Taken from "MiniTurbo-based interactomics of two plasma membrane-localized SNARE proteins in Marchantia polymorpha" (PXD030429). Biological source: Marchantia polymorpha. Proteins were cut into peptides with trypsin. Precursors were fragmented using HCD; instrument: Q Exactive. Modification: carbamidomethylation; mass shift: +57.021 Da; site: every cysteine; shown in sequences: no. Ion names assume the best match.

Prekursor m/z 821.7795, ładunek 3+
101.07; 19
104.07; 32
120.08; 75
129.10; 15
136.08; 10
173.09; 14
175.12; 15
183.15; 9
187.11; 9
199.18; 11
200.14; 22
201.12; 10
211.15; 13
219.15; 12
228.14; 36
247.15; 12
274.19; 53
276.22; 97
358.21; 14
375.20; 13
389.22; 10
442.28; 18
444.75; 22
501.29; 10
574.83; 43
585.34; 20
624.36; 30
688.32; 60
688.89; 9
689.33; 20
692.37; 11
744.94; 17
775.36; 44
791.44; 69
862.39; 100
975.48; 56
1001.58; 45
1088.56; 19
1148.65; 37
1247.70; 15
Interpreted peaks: 175.12 y1, 274.19 y2, 389.22 y3, 775.36 y7, 862.39 y8, 975.48 y9, 1088.56 y10, 692.37 b7, 791.44 b8, 444.75 b9++, 1001.58 b10, 501.29 b10++, 1148.65 b11, 574.83 b11++, 1247.70 b12, 624.36 b12++, 744.94 b14++, 183.15 int. PI-CO, 200.14 int. VQ-CO, 201.12 int. LS, 211.15 int. PI, 219.15 int. FV-CO, 228.14 int. VQ, 247.15 int. FV, 358.21 int. PIF, 375.20 int. FVQ, 585.34 int. PIFVQ, 101.07 Q immonium, 120.08 F immonium
Peptide: VVIDHGAVPIFVQLLSSPSDDVR
Match confidence: 0.99
Lower-ranked matches: n/a
Modified residues: none; Explained intensity: 74%; Bond coverage: 13 of 22; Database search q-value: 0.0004; From protein: Importin subunit alpha (AXG93_154s1720, A0A176VIB3); Species: Marchantia polymorpha; Measured neutral mass: 2462.317 Da